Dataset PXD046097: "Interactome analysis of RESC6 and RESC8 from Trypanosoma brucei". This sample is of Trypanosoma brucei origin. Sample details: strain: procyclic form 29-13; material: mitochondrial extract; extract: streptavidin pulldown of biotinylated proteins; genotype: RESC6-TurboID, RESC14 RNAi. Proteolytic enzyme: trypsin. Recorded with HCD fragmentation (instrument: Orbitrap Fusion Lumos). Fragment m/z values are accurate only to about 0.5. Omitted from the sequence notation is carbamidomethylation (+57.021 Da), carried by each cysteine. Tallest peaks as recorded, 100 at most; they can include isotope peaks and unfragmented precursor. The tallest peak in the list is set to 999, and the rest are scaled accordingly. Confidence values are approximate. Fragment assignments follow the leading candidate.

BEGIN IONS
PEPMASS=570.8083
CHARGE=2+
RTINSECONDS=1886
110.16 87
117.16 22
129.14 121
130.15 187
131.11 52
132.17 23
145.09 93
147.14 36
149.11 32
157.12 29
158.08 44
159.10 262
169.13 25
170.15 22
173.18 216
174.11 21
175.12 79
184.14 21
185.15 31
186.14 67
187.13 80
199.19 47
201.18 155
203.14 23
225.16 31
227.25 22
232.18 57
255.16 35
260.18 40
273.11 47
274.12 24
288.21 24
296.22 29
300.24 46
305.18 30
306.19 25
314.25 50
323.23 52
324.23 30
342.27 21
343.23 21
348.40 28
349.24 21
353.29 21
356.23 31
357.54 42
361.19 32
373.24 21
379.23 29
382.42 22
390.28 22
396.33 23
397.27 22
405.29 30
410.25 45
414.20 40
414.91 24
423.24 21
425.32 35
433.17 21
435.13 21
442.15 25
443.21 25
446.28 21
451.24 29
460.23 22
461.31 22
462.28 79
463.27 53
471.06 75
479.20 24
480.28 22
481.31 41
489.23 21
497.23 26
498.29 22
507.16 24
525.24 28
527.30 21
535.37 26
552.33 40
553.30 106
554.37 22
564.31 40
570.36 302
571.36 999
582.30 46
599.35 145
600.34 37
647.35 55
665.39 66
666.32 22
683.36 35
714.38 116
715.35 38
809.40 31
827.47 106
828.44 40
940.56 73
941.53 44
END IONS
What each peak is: {"175.12": "y1 +R", "232.18": "y2 +G", "361.19": "y3 +E", "462.28": "y4 +T", "599.35": "y5 +H", "714.38": "y6 +D", "827.47": "y7 +L", "940.56": "y8 +L", "201.18": "b2 +SI", "314.25": "b3 +L", "157.12": "y1-H2O", "582.30": "y5-NH3", "809.40": "y7-H2O", "296.22": "b3-H2O", "446.28": "b8-H2O^2", "173.18": "a2", "110.16": "H immonium", "600.34": "y5 13C", "715.35": "y6 13C", "828.44": "y7 13C", "941.53": "y8 13C"}
Top candidate: SILLDHTEGR
Probability: 99%
Share of listed intensity explained: 26%; Bond coverage: 8 of 9; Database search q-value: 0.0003; From protein: Uncharacterized protein (Tb09.244.2620, Q38CX2); Protein's organism: Trypanosoma brucei; Neutral mass: 1139.602 Da; Residues the ladder does not order: S1-I2